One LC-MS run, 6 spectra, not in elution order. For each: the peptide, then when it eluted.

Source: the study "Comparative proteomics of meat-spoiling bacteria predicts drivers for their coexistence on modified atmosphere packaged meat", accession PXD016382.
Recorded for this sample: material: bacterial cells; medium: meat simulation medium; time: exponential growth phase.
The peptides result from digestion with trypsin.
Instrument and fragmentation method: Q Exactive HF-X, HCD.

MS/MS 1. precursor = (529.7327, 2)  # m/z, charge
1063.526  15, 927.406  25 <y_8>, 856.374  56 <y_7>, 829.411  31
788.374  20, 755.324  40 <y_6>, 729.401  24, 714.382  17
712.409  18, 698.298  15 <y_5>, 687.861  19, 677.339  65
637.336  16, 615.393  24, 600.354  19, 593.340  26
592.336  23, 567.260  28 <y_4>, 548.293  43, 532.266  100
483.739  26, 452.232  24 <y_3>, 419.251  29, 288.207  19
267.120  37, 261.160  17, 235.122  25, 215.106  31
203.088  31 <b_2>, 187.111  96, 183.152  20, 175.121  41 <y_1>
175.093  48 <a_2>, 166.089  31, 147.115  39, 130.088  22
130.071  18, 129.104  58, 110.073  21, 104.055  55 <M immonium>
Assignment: MATGMDYNR
Posterior probability: 99%
Recorded at 31.1 min

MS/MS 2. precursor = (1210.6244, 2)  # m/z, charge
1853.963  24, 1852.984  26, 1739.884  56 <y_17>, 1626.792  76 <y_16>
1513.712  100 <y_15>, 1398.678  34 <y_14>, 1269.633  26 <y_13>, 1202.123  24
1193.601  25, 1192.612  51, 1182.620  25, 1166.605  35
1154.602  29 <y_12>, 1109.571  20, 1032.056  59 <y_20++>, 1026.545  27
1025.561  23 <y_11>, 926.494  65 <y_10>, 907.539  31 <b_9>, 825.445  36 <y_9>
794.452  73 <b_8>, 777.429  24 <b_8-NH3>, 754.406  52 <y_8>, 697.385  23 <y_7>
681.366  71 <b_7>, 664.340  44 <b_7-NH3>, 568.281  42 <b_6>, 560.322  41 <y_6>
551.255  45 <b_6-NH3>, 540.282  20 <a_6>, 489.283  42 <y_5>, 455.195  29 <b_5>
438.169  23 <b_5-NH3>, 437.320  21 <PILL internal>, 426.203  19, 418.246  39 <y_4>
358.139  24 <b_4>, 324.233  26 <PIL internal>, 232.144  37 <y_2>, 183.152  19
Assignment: GDANPILLIDEDEVTAGHAASVGR
Posterior probability: 99%
Recorded at 55.1 min

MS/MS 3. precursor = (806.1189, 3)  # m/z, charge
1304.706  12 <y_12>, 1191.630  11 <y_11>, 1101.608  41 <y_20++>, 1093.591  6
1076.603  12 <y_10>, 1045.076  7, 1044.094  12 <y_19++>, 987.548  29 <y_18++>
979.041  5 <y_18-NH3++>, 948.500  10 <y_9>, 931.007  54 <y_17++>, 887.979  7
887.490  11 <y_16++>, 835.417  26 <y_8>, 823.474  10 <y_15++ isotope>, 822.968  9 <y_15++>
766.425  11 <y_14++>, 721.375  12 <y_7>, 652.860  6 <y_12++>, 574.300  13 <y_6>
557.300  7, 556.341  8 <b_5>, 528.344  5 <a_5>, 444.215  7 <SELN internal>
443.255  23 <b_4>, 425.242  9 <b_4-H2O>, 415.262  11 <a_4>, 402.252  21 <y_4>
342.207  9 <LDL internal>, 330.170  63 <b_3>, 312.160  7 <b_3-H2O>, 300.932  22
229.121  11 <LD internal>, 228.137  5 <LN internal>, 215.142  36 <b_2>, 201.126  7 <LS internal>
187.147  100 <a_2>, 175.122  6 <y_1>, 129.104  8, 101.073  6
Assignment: TLDLLSELNILDKINFGDGVAR
Posterior probability: 99%
Recorded at 69.2 min

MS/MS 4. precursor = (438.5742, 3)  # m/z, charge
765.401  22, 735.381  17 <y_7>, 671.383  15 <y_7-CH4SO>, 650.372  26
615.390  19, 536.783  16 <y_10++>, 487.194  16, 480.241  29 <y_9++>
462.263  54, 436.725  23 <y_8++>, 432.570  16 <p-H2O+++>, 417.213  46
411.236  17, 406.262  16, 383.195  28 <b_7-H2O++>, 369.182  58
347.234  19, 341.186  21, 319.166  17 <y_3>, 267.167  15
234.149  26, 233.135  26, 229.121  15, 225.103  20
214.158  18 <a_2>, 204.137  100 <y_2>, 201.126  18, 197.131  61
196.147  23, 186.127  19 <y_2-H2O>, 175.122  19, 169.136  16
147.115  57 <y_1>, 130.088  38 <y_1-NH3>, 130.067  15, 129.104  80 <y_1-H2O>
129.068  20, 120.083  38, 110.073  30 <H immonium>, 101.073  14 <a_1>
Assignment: QILSHGM(ox)VLDGK
Posterior probability: 99%
Recorded at 34.1 min

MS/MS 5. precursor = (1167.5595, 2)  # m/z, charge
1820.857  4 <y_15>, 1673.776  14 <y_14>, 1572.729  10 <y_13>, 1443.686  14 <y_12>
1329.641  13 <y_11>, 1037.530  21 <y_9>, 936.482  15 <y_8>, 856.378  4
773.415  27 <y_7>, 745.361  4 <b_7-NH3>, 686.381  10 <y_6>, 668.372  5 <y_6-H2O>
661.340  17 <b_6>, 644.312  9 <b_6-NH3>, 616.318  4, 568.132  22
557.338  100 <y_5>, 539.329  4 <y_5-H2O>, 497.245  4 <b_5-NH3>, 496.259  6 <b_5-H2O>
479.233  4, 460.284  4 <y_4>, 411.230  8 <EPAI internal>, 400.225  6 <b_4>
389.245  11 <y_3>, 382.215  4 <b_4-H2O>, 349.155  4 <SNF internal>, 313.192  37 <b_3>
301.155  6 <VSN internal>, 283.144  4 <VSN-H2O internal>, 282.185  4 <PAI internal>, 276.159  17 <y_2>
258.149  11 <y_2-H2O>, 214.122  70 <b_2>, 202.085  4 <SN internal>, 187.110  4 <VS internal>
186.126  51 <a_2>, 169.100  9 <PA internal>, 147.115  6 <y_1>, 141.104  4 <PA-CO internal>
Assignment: NVVSNFTENYETYSEPAIEK
Posterior probability: 99%
Recorded at 51.8 min

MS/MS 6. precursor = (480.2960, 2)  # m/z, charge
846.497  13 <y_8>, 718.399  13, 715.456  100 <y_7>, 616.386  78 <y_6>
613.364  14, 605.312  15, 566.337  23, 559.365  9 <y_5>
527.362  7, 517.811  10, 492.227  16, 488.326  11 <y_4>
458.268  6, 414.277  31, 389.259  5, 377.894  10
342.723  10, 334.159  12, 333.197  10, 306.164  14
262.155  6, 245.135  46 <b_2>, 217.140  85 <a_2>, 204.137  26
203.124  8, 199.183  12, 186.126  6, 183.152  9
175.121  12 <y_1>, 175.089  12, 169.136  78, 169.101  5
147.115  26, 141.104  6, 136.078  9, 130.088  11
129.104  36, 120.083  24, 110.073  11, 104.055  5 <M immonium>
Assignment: LMVGATIVR
Posterior probability: 99%
Recorded at 44.7 min